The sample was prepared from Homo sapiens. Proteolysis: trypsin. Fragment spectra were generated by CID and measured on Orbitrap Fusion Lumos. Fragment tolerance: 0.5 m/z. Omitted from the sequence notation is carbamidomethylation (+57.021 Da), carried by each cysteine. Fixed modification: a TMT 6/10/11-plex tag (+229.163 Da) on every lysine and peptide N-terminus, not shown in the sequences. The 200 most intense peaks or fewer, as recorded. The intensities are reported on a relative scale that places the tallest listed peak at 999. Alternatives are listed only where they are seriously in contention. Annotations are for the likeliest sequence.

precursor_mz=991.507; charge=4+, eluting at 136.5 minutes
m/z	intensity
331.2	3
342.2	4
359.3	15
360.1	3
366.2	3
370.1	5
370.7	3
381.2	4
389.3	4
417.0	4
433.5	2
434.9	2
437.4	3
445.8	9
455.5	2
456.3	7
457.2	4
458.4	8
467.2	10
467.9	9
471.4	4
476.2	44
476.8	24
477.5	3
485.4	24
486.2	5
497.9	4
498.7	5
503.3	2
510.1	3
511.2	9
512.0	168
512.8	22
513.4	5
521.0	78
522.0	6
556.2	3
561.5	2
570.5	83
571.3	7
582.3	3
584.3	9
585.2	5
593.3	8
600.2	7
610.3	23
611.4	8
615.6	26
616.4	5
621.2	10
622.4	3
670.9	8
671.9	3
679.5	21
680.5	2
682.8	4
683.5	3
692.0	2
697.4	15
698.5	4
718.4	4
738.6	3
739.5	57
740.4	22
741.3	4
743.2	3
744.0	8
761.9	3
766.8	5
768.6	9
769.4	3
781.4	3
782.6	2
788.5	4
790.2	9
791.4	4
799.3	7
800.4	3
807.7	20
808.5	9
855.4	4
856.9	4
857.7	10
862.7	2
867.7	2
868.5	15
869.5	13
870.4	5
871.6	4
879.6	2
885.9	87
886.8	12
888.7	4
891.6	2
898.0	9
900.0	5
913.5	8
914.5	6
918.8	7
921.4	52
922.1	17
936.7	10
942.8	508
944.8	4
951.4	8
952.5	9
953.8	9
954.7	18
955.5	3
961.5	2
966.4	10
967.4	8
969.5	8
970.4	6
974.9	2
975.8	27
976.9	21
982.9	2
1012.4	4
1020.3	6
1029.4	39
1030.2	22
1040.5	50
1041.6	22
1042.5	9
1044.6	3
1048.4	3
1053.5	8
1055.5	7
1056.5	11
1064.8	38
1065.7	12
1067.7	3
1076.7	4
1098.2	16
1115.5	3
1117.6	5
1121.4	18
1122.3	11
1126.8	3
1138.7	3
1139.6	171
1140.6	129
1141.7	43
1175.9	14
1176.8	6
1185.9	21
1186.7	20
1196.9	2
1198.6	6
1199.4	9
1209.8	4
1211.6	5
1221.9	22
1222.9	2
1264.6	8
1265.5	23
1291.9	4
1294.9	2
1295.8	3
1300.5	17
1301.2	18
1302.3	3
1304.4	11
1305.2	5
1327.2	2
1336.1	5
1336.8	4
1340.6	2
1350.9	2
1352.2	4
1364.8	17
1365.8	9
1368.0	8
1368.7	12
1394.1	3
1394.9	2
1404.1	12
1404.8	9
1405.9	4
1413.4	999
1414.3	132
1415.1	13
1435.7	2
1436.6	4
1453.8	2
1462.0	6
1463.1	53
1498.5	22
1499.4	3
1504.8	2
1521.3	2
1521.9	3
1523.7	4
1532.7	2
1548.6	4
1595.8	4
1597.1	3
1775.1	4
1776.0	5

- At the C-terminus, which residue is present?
  Arginine, R.

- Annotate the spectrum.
  615.6 (y10++), 679.5 (y11++), 885.9 (y15++), 921.4 (y16++), 1029.4 (y18++), 1064.8 (y19++), 1185.9 (y21++), 610.3 (b4+), 739.5 (b5+), 485.4 (b7++), 1040.5 (b8+), 521.0 (b8++), 1139.6 (b9+), 570.5 (b9++), 512.0 (b8-H2O++), 611.4 (b4+ isotope), 740.4 (b5+ isotope), 1041.6 (b8+ isotope), 1140.6 (b9+ isotope)

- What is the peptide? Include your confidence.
  1. EPPGEETAVPGAASAELASEAGVQQQPLELRPGEYR | firm, 99%